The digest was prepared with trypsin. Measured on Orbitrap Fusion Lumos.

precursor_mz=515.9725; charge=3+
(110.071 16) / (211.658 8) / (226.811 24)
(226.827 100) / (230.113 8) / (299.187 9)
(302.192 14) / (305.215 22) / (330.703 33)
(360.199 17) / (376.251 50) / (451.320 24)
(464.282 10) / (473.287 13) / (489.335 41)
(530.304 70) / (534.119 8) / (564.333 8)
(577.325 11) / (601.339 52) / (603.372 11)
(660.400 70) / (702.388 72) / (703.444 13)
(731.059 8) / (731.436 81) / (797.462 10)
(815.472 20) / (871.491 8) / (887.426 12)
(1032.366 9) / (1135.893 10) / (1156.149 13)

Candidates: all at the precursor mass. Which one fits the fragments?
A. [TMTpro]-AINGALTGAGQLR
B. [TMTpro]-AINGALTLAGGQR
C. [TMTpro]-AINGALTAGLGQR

Best fit: C
Number of matched b and y ions: 9 for A, 9 for B and 11 for C.

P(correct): 99%
Fragment ions: 230.113: internal TAG; 305.215: cleaved tag; 360.199: y3; 376.251: b1; 473.287: y4; 489.335: b2; 530.304: y5; 577.325: y12-NH3 2+; 601.339: y6; 603.372: b3; 660.400: b4; 702.388: y7; 703.444: a5; 731.436: b5; 797.462: y8-H2O; 815.472: y8